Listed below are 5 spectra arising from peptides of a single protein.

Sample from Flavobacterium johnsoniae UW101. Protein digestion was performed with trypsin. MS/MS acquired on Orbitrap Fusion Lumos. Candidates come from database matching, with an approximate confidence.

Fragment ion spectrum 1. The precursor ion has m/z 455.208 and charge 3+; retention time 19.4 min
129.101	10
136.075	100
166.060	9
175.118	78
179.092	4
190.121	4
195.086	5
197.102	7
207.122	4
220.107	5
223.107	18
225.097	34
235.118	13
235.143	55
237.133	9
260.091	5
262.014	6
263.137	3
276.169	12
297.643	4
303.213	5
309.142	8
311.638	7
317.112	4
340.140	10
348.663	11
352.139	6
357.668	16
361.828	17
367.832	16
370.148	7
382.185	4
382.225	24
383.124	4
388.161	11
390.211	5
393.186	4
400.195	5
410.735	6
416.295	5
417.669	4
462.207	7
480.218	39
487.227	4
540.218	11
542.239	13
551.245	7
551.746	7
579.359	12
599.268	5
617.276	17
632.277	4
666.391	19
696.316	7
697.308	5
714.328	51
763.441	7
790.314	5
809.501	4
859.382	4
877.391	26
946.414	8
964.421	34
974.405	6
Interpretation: YVHSYPHSW[+31.9898]R 0.90
Ion assignments:
| m/z | ion |
|---|---|
| 136.075 | immonium Y |
| 175.118 | y1 |
| 197.102 | int HS-CO |
| 207.122 | int PH-CO |
| 225.097 | int HS |
| 235.118 | int PH |
| 235.143 | a2 |
| 237.133 | int VH |
| 263.137 | b2 |
| 309.142 | y4^2+ |
| 348.663 | y5-H2O^2+ |
| 357.668 | y5^2+ |
| 367.832 | y8^3+ |
| 370.148 | int HSY-H2O |
| 382.185 | b3-H2O |
| 388.161 | int HSY |
| 393.186 | y2 |
| 400.195 | b3 |
| 462.207 | y3-H2O |
| 480.218 | y3 |
| 487.227 | b4 |
| 540.218 | int PHSW[+31.9898] |
| 542.239 | y8-H2O^2+ |
| 551.245 | y8^2+ |
| 551.746 | y8^2+ iso1 |
| 599.268 | y4-H2O |
| 617.276 | y4 |
| 632.277 | b5-H2O |
| 696.316 | y5-H2O |
| 697.308 | y5-NH3 |
| 714.328 | y5 |
| 859.382 | y6-H2O |
| 877.391 | y6 |
| 946.414 | y7-H2O |
| 964.421 | y7 |

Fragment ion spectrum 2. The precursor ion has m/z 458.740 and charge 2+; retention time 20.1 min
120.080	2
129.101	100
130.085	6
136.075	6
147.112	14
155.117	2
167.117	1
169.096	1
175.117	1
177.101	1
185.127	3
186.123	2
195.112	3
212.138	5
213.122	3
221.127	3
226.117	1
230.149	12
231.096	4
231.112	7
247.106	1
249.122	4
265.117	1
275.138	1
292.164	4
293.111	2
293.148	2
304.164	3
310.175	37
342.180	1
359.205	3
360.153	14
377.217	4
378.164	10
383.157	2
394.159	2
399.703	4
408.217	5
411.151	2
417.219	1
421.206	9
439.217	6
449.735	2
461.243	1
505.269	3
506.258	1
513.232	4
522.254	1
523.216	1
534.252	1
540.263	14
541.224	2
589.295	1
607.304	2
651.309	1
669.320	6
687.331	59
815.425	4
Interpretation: TKFTEYK 0.99
Ion assignments:
| m/z | ion |
|---|---|
| 120.080 | immonium F |
| 129.101 | y1-H2O |
| 130.085 | y1-NH3 |
| 136.075 | immonium Y |
| 147.112 | y1 |
| 212.138 | b2-H2O |
| 213.122 | b2-NH3 |
| 221.127 | int FT-CO |
| 230.149 | b2 |
| 231.096 | int TE |
| 231.112 | int FT-H2O |
| 249.122 | int FT |
| 265.117 | int EY-CO |
| 292.164 | y2-H2O |
| 293.111 | int EY |
| 293.148 | y2-NH3 |
| 310.175 | y2 |
| 359.205 | b3-H2O |
| 360.153 | int FTE-H2O |
| 377.217 | b3 |
| 378.164 | int FTE |
| 394.159 | int TEY |
| 399.703 | y6-NH3^2+ |
| 408.217 | y6^2+ |
| 421.206 | y3-H2O |
| 439.217 | y3 |
| 449.735 | p-H2O^2+ |
| 506.258 | int KFTE |
| 522.254 | y4-H2O |
| 540.263 | y4 |
| 541.224 | int FTEY |
| 589.295 | b5-H2O |
| 607.304 | b5 |
| 669.320 | y5-H2O |
| 687.331 | y5 |
| 815.425 | y6 |

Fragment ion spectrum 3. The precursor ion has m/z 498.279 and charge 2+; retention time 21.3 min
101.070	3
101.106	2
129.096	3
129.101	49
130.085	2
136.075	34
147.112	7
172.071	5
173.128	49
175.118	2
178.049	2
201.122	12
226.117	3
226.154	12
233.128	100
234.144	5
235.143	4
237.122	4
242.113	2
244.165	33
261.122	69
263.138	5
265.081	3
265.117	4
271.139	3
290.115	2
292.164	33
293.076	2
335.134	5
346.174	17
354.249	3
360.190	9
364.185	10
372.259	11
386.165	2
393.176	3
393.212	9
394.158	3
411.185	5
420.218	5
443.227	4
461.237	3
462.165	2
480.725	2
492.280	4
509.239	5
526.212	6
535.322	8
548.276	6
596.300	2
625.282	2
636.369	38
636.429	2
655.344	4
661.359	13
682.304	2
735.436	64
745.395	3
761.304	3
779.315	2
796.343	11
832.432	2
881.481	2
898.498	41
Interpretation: PYVTYKPK 0.99
Ion assignments:
| m/z | ion |
|---|---|
| 101.106 | immonium K |
| 129.101 | y1-H2O |
| 130.085 | y1-NH3 |
| 136.075 | immonium Y |
| 147.112 | y1 |
| 173.128 | int VT-CO |
| 201.122 | int VT |
| 226.154 | y2-H2O |
| 233.128 | a2 |
| 235.143 | int YV-CO |
| 237.122 | int TY-CO |
| 244.165 | y2 |
| 261.122 | b2 |
| 263.138 | int YV |
| 265.117 | int TY |
| 292.164 | int YK |
| 346.174 | int YVT-H2O |
| 354.249 | y3-H2O |
| 360.190 | b3 |
| 364.185 | int YVT |
| 372.259 | y3 |
| 393.212 | int TYK |
| 443.227 | b4-H2O |
| 461.237 | b4 |
| 492.280 | int VTYK |
| 535.322 | y4 |
| 636.369 | y5 |
| 735.436 | y6 |
| 881.481 | y7-NH3 |
| 898.498 | y7 |

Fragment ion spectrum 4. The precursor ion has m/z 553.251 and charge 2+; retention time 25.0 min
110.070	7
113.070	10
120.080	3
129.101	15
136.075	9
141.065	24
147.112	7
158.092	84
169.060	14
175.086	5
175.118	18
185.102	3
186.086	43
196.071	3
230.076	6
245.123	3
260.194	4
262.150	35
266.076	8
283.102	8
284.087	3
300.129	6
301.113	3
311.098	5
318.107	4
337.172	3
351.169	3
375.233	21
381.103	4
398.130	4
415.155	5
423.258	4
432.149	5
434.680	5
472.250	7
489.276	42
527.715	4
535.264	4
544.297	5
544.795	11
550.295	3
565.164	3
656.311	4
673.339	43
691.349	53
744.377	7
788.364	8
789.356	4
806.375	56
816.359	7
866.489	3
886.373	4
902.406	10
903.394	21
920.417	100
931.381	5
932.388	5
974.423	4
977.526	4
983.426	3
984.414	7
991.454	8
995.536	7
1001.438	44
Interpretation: NANDW[+15.9949]NLSR 0.90
Ion assignments:
| m/z | ion |
|---|---|
| 158.092 | a2 |
| 169.060 | b2-NH3 |
| 175.118 | y1 |
| 186.086 | b2 |
| 230.076 | int ND |
| 245.123 | y2-NH3 |
| 262.150 | y2 |
| 283.102 | b3-NH3 |
| 300.129 | b3 |
| 301.113 | int AND |
| 318.107 | int DW[+15.9949] |
| 337.172 | y5-H2O^2+ |
| 375.233 | y3 |
| 398.130 | b4-NH3 |
| 415.155 | b4 |
| 432.149 | int NDW[+15.9949] |
| 472.250 | y4-NH3 |
| 489.276 | y4 |
| 673.339 | y5-H2O |
| 691.349 | y5 |
| 788.364 | y6-H2O |
| 789.356 | y6-NH3 |
| 806.375 | y6 |
| 902.406 | y7-H2O |
| 903.394 | y7-NH3 |
| 920.417 | y7 |
| 931.381 | b8 |
| 932.388 | b8 iso1 |
| 974.423 | y8-NH3 |
| 991.454 | y8 |

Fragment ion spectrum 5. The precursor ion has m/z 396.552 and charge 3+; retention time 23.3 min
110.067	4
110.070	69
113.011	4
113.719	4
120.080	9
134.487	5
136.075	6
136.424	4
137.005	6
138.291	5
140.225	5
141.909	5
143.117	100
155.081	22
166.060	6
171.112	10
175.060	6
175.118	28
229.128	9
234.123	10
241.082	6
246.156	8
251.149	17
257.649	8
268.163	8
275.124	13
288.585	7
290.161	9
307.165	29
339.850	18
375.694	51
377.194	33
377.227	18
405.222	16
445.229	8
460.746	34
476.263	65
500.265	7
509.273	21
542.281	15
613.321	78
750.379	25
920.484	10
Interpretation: GLPGIHHVMAR 0.99
Ion assignments:
| m/z | ion |
|---|---|
| 110.070 | immonium H |
| 143.117 | a2 |
| 155.081 | int PG |
| 171.112 | b2 |
| 175.118 | y1 |
| 229.128 | y2-NH3 |
| 246.156 | y2 |
| 251.149 | int IH |
| 268.163 | b3 |
| 275.124 | int HH |
| 307.165 | y5^2+ |
| 339.850 | y9^3+ |
| 375.694 | y6^2+ |
| 377.194 | y3 |
| 405.222 | int PGIH |
| 445.229 | int GIHH |
| 460.746 | y8^2+ |
| 476.263 | y4 |
| 509.273 | y9^2+ |
| 542.281 | int PGIHH |
| 613.321 | y5 |
| 750.379 | y6 |
| 920.484 | y8 |

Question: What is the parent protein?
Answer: Isoleucine--tRNA ligase (ileS, A5FM29).

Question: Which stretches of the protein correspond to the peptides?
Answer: TKFTEYK (3-9), GLPGIHHVMAR (54-64), PYVTYKPK (149-156), YVHSYPHSWR (449-458), NANDWNLSR (507-515).

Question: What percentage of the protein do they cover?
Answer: A total of 45 of 1133 residues (4%).